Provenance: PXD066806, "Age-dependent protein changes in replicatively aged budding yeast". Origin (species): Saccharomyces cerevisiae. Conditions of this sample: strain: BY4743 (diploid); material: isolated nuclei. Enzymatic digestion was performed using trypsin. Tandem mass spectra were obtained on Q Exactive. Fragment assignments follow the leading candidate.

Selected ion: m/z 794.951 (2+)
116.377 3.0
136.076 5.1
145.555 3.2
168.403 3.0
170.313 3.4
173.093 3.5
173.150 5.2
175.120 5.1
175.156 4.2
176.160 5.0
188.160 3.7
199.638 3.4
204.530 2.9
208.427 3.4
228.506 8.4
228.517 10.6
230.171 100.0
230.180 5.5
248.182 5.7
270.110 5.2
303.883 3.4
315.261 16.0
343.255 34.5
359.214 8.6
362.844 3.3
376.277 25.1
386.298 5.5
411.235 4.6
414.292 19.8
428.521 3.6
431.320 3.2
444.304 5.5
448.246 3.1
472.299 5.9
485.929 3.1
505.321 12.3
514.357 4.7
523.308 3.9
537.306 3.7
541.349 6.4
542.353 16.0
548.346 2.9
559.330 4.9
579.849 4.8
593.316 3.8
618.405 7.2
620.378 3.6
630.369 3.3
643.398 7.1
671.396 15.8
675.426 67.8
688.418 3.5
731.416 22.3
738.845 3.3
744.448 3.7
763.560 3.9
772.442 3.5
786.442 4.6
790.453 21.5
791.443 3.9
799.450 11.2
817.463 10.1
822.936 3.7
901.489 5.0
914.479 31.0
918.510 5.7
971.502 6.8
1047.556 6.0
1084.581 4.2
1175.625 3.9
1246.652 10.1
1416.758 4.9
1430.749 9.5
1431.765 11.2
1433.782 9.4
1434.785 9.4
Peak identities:
ion	m/z
y1+ +K(+229.16)	376.277
y2+ +E	505.321
y3+ +I	618.405
y4+ +G	675.426
y5+ +N(+0.98)	790.453
y6+ +Q	918.510
y7+ +E	1047.556
y9+ +AQ	1246.652
b1+ +(+229.16)-L	343.255
b2+ +A	414.292
b3+ +Q	542.353
b4+ +E	671.396
b5+ +Q	799.450
b6+ +N(+0.98)	914.479
b7+ +G	971.502
b8+ +I	1084.581
y5-H2O+	772.442
y6-NH3+	901.489
a1+	315.261
a2+	386.298
a3+	514.357
a4+	643.398
p-NH3++	786.442
cleaved tag	230.171
ID: (+229.16)-LAQEQN(+0.98)GIEK(+229.16)
Certainty: 0.99
Runners-up: none close
PTMs: a TMT 6/10/11-plex tag on the N-terminus, deamidation on N6 and a TMT 6/10/11-plex tag on K10 | Monoisotopic mass: 1587.8874 Da | Intensity explained: 62% | Bond coverage: 9 of 9 | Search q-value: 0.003 | Protein: Nucleolar pre-ribosomal-associated protein 1 (URB1, P34241) | Position in protein: 1723-1732